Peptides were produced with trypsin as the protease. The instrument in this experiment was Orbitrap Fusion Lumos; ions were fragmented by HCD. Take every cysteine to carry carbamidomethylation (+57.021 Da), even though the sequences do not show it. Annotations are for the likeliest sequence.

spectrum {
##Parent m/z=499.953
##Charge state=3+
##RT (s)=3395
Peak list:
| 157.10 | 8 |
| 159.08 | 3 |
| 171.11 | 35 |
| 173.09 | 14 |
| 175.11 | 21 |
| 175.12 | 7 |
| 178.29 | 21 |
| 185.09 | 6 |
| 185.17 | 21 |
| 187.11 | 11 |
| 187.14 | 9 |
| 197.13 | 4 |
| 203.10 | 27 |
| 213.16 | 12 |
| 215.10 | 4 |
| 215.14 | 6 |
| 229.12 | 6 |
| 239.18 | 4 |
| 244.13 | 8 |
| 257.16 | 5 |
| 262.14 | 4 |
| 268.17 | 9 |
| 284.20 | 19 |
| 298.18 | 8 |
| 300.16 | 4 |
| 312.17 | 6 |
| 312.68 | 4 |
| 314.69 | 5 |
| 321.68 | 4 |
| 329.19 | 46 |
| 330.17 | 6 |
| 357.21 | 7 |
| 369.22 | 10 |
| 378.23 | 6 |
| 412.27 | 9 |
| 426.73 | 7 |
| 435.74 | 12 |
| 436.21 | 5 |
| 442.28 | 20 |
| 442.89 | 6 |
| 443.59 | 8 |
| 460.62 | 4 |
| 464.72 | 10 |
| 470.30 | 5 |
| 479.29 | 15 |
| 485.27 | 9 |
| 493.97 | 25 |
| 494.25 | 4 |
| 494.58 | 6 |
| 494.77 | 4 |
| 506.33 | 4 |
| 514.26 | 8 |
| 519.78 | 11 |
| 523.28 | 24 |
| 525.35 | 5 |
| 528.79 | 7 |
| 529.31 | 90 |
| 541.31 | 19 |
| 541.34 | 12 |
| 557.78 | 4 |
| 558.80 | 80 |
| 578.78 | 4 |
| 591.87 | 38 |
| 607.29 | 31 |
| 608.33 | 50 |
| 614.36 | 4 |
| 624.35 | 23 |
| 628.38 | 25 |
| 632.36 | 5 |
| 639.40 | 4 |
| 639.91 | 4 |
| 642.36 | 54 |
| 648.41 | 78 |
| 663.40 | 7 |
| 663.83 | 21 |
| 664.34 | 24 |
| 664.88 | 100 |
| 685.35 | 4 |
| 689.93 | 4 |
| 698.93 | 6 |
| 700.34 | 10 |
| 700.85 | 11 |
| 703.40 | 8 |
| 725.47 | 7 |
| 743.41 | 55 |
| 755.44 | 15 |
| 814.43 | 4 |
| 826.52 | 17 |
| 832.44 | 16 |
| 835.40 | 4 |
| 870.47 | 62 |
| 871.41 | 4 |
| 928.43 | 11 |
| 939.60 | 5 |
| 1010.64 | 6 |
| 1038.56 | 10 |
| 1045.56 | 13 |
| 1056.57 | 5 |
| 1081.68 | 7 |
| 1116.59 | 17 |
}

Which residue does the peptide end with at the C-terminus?
That is arginine (R).

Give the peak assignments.
175.12 is y1+ | 329.19 is y3+ | 442.28 is y4+ | 529.31 is y5+ | 628.38 is y6+ | 314.69 is y6++ | 743.41 is y7+ | 412.27 is b4+ | 541.31 is b5+ | 642.36 is b6+ | 321.68 is b6++ | 755.44 is b7+ | 378.23 is b7++ | 870.47 is b8+ | 435.74 is b8++ | 485.27 is b9++ | 1056.57 is b10+ | 528.79 is b10++ | 312.17 is y3-NH3+ | 624.35 is b6-H2O+ | 312.68 is b6-H2O++ | 369.22 is b7-H2O++ | 426.73 is b8-H2O++ | 1038.56 is b10-H2O+ | 519.78 is b10-H2O++ | 614.36 is a6+ | 268.17 is internal-LPG | 298.18 is internal-SLP | 330.17 is internal-TID

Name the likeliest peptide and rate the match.
1. RLAAETIDVSLPGR - 0.99

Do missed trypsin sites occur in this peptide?
1 missed: after R1.

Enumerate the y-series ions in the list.
y1, y3, y4, y5, y6 and y7.

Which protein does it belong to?
Phenylalanine--tRNA ligase alpha subunit (pheS, P67037), residues 86 to 99.